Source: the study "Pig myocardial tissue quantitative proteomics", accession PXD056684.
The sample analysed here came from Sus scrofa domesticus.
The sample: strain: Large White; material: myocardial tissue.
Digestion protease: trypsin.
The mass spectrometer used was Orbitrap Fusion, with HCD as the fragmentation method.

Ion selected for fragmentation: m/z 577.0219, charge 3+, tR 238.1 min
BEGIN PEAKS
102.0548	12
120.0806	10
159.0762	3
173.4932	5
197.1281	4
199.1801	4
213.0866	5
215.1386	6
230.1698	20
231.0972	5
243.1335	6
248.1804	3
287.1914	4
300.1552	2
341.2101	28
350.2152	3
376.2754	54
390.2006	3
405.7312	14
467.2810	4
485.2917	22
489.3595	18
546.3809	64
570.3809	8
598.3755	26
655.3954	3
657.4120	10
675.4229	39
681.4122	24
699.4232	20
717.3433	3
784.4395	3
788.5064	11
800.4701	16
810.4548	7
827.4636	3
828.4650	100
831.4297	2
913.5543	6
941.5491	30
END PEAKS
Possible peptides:
1) [TMT6plex]-GPTLTELLEGLK[TMT6plex] (prob. 99%)
PTMs: a TMT 6/10/11-plex tag on the N-terminus and a TMT 6/10/11-plex tag on K12
Elemental formula: C73[13C]8H139N15[15N]2O23
Monoisotopic mass: 1728.0439 Da
Mass error: -0.0 ppm
Matched intensity: 86%
Bond coverage: 10 of 11
Residues the ladder does not order: P2-T3
Assigned peaks: 102.0548 [immonium E], 197.1281 [TL-H2O internal], 213.0866 [TE-H2O internal], 215.1386 [TL internal], 230.1698 [intact tag], 231.0972 [TE internal], 243.1335 [EL internal], 287.1914 [b1], 300.1552 [LEG internal], 376.2754 [y1], 467.2810 [b3-H2O], 485.2917 [b3], 489.3595 [y2], 546.3809 [y3], 570.3809 [a4], 598.3755 [b4], 657.4120 [y4-H2O], 675.4229 [y4], 681.4122 [b5-H2O], 699.4232 [b5], 788.5064 [y5], 800.4701 [a6], 810.4548 [b6-H2O], 828.4650 [b6], 913.5543 [a7], 941.5491 [b7]